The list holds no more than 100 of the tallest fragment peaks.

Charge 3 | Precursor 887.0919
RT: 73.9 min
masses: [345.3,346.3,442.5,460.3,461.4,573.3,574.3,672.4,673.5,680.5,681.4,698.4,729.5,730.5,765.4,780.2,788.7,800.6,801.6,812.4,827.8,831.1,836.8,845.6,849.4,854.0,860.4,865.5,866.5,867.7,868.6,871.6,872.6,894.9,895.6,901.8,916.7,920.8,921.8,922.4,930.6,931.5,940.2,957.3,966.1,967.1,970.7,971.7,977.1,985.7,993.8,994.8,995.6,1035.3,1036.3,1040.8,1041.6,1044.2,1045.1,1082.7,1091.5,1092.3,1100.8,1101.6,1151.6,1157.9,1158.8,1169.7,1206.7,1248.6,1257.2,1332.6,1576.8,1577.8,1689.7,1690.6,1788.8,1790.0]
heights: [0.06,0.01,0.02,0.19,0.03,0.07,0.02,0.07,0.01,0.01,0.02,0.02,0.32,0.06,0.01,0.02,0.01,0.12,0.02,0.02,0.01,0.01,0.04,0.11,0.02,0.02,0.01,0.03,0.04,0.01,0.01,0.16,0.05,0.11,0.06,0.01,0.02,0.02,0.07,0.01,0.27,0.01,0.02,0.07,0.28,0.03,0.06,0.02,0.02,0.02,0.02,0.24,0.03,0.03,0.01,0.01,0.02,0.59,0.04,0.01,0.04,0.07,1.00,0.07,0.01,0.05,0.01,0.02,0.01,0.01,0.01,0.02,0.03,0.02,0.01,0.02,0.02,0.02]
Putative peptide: EANYGYNAGTGAYEDLVAAGVIDPTK - very strong, 99%
Monoisotopic mass: 2658.2449 Da
Explained intensity: 81%
Cleavages seen: 14 of 25
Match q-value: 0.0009
Source protein: Chaperonin GroEL (groEL, A0A4Q0T1Q6)
Stretches of unproven order: E1-Y6, A8-T10, G11-A12, E14-D15, P24-K26
Matched peaks:
345.3: y3
460.3: y4
573.3: y5
672.4: y6
729.5: y7
800.6: y8
871.6: y9
970.7: y10
698.4: b6
812.4: b7
1041.6: b10
1169.7: b12
1332.6: b13
1576.8: b15
845.6: b16 2+
1788.8: b17
894.9: b17 2+
930.6: b18 2+
966.1: b19 2+
994.8: b20 2+
1044.2: b21 2+
1100.8: b22 2+
865.5: b8-H2O
866.5: b8-NH3
985.7: b20-H2O 2+
1035.3: b21-H2O 2+
461.4: y4 M+1
574.3: y5 M+1
673.5: y6 M+1
730.5: y7 M+1
801.6: y8 M+1
867.7: b8-NH3 M+1
872.6: y9 M+1
971.7: y10 M+1
1577.8: b15 M+1
1790.0: b17 M+1

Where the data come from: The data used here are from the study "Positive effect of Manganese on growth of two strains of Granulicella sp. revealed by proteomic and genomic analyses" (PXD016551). Organism(s): Granulicella sp. Cleavage enzyme: trypsin. Acquired on LTQ Orbitrap Velos with CID. Fragment tolerance: 0.5 m/z.